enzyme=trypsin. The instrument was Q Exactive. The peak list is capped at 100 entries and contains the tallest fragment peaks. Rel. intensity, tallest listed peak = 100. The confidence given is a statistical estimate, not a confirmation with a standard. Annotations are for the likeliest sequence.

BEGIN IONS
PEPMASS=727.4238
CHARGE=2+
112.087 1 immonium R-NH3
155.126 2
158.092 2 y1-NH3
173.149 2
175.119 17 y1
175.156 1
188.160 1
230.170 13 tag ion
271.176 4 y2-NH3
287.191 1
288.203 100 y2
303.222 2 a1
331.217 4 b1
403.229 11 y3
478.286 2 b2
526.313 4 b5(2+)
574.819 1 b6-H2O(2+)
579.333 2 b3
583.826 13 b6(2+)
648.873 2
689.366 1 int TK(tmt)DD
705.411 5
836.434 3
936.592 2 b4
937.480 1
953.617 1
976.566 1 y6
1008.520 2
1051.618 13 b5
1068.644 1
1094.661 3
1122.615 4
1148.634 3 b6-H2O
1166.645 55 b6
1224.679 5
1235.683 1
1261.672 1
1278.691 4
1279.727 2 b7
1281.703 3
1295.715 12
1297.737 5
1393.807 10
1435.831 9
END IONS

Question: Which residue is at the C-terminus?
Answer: Arginine, R.

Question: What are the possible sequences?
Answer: (tmt)-TFTK(tmt)DDIR (prob. 99%)

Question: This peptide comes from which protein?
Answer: Glutamine synthetase (glnA, P0A040), residues 5 to 12 (not unique: other genes encoding it, 4).

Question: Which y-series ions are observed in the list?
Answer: y1, y2, y3 and y6.

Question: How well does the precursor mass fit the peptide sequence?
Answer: Since the calculated m/z is 727.4244, the error works out to -0.8 ppm.

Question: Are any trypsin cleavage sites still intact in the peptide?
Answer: No cut occurred after K4, so the count is 1.